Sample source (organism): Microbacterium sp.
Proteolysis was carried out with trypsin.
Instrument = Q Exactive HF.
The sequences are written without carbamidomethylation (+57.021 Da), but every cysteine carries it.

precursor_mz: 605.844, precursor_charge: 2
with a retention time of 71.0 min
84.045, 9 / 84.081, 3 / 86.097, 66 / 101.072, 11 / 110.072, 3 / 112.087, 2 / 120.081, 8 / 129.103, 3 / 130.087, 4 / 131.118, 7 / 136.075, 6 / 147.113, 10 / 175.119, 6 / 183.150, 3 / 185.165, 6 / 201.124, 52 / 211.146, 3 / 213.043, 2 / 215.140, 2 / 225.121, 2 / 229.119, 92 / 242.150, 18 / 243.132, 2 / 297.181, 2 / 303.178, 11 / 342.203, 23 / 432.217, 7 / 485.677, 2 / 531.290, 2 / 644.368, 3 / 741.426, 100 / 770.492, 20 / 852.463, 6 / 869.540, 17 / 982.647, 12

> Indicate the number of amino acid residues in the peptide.
10 residues long.

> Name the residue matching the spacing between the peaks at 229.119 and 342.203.
For a gap of 113.084, the match is leucine or isoleucine (L/I), with residue mass 113.084.

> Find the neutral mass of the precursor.
By the relation M = (m/z − 1.00728) × 2, M is 1209.673 Da.

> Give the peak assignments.
84.045 imm(E-H2O), 86.097 imm(L/I), 101.072 imm(Q), 112.087 imm(R-NH3), 175.119 y1+, 183.150 PL-CO internal, 201.124 a2+, 211.146 PL internal, 229.119 b2+, 242.150 LQ internal, 303.178 y2+, 342.203 b3+, 432.217 y3+, 531.290 y4+, 644.368 y5+, 741.426 y6+, 852.463 y7-NH3+

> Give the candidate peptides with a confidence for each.
DLLQPLVEQR (firm)

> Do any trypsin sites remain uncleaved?
No missed cleavages.

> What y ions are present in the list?
y1, y2, y3, y4, y5 and y6.

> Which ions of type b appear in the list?
b2 and b3.